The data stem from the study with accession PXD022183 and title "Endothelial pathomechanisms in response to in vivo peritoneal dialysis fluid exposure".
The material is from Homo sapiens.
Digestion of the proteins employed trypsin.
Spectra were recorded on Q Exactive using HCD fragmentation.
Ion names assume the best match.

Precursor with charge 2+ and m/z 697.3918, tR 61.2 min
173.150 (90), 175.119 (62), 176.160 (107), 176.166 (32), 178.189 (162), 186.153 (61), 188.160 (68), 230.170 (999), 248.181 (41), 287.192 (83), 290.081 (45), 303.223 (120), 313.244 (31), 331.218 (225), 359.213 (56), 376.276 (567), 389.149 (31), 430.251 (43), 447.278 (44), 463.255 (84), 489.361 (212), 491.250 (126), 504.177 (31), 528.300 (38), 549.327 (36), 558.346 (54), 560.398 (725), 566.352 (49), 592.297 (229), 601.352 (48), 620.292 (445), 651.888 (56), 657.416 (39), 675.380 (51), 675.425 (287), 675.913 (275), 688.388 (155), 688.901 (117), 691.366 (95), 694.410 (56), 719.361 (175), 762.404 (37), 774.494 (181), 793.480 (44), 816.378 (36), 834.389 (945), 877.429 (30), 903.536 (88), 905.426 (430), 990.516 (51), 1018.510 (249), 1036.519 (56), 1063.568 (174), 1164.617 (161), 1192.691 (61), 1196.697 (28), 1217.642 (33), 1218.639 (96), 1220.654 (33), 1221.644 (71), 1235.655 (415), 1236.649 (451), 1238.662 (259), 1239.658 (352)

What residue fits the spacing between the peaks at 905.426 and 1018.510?
The interval measures 113.084 and matches leucine or isoleucine (L/I), residue mass 113.084.

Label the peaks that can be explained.
230.170 is whole tag, 290.081 is internal-C[+57.0215]E, 303.223 is a1, 331.218 is b1, 376.276 is y1, 389.149 is internal-C[+57.0215]EV, 463.255 is a2, 489.361 is y2, 491.250 is b2, 504.177 is internal-C[+57.0215]EVD, 560.398 is y3, 592.297 is a3, 620.292 is b3, 657.416 is y4-H2O, 675.425 is y4, 688.388 is precursor-H2O^2+, 691.366 is a4, 719.361 is b4, 774.494 is y5, 816.378 is b5-H2O, 834.389 is b5, 877.429 is a6, 903.536 is y6, 905.426 is b6, 990.516 is a7, 1018.510 is b7, 1063.568 is y7

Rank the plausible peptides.
[+229.1629]-TC[+57.0215]EVDALK[+229.1629]
Confidence: almost certain

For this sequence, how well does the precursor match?
Theoretical m/z 697.3917; mass error +0.1 ppm.